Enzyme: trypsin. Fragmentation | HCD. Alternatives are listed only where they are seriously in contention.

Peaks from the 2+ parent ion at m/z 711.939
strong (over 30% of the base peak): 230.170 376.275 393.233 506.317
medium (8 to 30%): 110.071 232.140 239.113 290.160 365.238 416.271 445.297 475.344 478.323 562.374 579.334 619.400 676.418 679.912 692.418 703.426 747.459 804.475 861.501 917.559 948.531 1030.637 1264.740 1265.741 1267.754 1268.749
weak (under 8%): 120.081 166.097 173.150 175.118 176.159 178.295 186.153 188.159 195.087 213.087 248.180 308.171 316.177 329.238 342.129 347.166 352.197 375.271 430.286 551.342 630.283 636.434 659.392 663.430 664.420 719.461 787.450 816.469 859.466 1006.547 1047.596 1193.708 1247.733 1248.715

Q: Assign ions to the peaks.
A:
mz,ion
376.275,y(1)
475.344,y(2)
562.374,y(3)
676.418,y(4)
804.475,y(5)
917.559,y(6)
1030.637,y(7)
393.233,b(1)
506.317,b(2)
619.400,b(3)
747.459,b(4)
861.501,b(5)
948.531,b(6)
1047.596,b(7)
659.392,y(4)-17
787.450,y(5)-17
365.238,a(1)
478.323,a(2)
719.461,a(4)
703.426,precursor-17^2+
230.170,intact tag

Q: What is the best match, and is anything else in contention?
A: (tmt)-YLLQNSVK(tmt) (0.99)